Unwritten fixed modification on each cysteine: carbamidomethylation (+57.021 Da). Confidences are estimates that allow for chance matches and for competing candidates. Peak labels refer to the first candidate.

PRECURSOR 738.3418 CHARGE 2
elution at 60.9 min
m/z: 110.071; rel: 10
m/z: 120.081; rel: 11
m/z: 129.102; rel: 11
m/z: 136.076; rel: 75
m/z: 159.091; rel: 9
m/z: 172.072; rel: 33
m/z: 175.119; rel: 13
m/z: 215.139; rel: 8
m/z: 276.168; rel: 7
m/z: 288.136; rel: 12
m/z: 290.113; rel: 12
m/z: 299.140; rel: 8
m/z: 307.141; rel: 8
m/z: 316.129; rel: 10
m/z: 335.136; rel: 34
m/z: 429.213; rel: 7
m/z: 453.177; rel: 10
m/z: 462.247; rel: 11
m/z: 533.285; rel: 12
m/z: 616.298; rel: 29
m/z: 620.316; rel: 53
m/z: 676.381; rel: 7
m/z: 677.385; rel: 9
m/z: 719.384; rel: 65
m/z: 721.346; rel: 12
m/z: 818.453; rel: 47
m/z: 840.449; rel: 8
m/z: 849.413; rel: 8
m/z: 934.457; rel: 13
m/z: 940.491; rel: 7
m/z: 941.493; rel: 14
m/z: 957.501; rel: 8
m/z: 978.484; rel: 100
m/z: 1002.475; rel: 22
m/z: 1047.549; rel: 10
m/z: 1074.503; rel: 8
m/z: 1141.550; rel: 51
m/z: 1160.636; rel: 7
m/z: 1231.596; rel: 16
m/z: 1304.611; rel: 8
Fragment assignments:
y1 +R 175.119
y2 +T 276.168
y3 +W 462.247
y4 +A 533.285
y5 +S 620.316
y6 +V 719.384
y7 +V 818.453
y8 +C 978.484
y9 +Y 1141.550
y10 +Y 1304.611
b2 +GN 172.072
b3 +Y 335.136
a3 307.141
WT internal 288.136
imm Y 136.076
imm W 159.091
Top hit: GNYYCVVSAWTR (99%)
Modifications: only the fixed ones | Elemental formula: C66H94N18O19S | Calculated monoisotopic mass: 1474.6663 Da | Share of listed intensity explained: 67% | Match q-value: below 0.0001 | Protein match: Prostaglandin F2 receptor negative regulator (Ptgfrn, Q9WV91) | Location: 511-522 | Observed mass: 1474.669 Da
Apparently also in the isolation window: WELLQQVDTSTR [z=2] - b2 316.129, b3 429.213, y8 934.457, y9 1047.549, y10 1160.636

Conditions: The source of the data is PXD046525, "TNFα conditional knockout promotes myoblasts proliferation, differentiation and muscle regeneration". In terms of species, the sample is from Mus musculus. Proteins were proteolysed with trypsin. Data were collected with HCD fragmentation on Orbitrap Exploris 480.